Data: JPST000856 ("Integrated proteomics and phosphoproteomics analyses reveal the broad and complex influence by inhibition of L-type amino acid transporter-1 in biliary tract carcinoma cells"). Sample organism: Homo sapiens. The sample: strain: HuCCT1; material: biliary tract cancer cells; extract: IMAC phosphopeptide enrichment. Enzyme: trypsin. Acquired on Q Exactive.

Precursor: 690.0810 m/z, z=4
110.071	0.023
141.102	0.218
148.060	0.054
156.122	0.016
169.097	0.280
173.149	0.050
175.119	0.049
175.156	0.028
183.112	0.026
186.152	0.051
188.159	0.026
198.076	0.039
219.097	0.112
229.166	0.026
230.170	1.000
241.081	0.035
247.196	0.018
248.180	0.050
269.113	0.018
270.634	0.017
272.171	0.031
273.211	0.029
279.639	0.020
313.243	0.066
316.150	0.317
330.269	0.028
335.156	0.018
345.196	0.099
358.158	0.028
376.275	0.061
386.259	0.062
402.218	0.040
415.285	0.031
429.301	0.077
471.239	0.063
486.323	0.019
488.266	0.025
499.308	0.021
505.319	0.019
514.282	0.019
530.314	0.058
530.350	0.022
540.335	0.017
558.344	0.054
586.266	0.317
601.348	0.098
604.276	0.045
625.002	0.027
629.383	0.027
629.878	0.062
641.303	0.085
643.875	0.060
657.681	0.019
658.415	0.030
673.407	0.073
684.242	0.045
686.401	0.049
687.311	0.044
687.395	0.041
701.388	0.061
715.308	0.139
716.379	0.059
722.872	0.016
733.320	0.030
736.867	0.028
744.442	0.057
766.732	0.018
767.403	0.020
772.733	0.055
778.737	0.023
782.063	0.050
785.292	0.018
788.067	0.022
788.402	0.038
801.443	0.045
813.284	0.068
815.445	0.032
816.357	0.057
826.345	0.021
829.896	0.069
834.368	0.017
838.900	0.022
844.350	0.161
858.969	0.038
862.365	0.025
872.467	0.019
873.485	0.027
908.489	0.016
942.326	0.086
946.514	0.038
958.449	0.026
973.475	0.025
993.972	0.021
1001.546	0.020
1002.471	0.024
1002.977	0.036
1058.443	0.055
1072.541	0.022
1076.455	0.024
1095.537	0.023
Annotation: 148.060 is y1; 219.097 is y2; 316.150 is y3; 673.407 is y4; 744.442 is y5; 873.485 is y6; 1001.546 is y8; 801.443 is y12(2+); 908.489 is y14(2+); 345.196 is b1; 402.218 is b2; 684.242 is b4; 813.284 is b5; 942.326 is b6; 471.239 is b3-H3PO4; 586.266 is b4-H3PO4; 715.308 is b5-H3PO4; 844.350 is b6-H3PO4; 1058.443 is b8-H3PO4; 736.867 is b10-H3PO4(2+); 829.896 is b12-H3PO4(2+); 958.449 is b15-H3PO4(2+); 993.972 is b16-H3PO4(2+); 785.292 is a5; 358.158 is int EEV; 486.323 is int GK[TMT6plex]A; 530.314 is int DGK[TMT6plex]; 540.335 is int EAK[TMT6plex]-H2O; 558.344 is int EAK[TMT6plex]; 601.348 is int DGK[TMT6plex]A; 629.383 is int VDGK[TMT6plex]; 230.170 is tag ion
Top candidate: [TMT6plex]-DGS[Phospho]DEEVDGK[TMT6plex]ADGAEAK[TMT6plex]PAE (99%)
Chemical formula: C103[13C]12H185N25[15N]3O47P
Bonds covered: 13 of 19
Organism: Homo sapiens
Precursor neutral mass: 2756.295 Da
Peptide ends: one end was not made by the enzyme